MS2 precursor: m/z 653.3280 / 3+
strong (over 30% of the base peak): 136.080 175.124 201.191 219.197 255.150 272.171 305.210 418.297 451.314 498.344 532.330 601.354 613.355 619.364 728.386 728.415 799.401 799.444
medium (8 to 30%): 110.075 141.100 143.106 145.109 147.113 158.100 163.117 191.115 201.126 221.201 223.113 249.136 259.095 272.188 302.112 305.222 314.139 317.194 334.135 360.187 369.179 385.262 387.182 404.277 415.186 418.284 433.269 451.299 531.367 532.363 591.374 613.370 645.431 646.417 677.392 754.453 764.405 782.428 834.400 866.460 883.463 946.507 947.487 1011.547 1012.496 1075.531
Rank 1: [+304.2054]-INSYTEFADDILPR (prob. 0.99)
Chemical formula: C81[13C]7H136N21[15N]O28
Precursor error: -24.4 ppm
Bonds covered: 12 of 13
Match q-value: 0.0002
Taxon: Arachis hypogaea
Stretches of unproven order: P13-R14
Matched peaks: {"y2-NH3": 255.150, "y2": 272.171, "tag ion": 305.210, "y3": 385.262, "b1": 418.297, "y4": 498.344, "b2": 532.330, "a3": 591.374, "b3-H2O": 601.354, "y5": 613.370, "b3": 619.364, "y6": 728.386, "b4": 782.428, "y7": 799.444, "b5-NH3": 866.460, "y8": 946.507, "y9": 1075.531}

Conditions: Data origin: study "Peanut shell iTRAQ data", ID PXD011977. The sample is from Arachis hypogaea. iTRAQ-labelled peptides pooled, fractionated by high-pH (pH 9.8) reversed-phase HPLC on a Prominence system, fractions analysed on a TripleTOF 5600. Recorded for this sample: run type: fraction series; material: shell; extract: high-pH reversed-phase peptide fraction; itraq channels: mixed treatment conditions. Protease for the digest: trypsin. Measurements were performed with TripleTOF 5600 as the instrument.